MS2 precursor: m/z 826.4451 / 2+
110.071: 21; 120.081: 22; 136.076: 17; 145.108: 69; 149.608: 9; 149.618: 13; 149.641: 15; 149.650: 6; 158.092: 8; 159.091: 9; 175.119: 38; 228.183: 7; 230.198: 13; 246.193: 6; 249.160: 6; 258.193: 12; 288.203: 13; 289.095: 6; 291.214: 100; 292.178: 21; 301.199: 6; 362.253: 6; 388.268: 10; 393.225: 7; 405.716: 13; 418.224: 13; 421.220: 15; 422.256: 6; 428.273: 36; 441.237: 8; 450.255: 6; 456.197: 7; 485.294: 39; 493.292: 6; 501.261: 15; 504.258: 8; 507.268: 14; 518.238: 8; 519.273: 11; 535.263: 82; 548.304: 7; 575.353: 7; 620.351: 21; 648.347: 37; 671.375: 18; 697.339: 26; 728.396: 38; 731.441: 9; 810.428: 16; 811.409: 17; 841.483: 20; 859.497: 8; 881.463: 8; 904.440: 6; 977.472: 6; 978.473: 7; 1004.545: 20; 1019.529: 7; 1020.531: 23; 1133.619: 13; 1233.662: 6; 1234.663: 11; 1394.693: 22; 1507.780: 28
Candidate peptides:
#1 (+144.10)-FENIYIGWGHK(+144.10) (99%)
Monoisotopic mass: 1650.8762 Da
Error: -0.3 ppm
Bonds covered: 10 of 10
From protein: Radial spoke head protein 6 homolog A (Rsph6a, Q8CDR2)
Organism: Mus musculus
Peak annotations:
110.071	imm(H)
120.081	imm(F)
136.076	imm(Y)
145.108	cleaved tag
159.091	imm(W)
291.214	y1+
292.178	b1+
393.225	a2+
421.220	b2+
428.273	y2+
485.294	y3+
507.268	a3+
518.238	b3-NH3+
535.263	b3+
620.351	a4+
648.347	b4+
671.375	y4+
728.396	y5+
811.409	b5+
841.483	y6+
1004.545	y7+

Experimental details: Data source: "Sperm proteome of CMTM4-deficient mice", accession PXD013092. The biological material was derived from Mus musculus. Sample details: material: sperm; itraq mix: Cmtm4 knockout and wild type. Proteins were subjected to digestion with trypsin. Analysis was carried out on Q Exactive.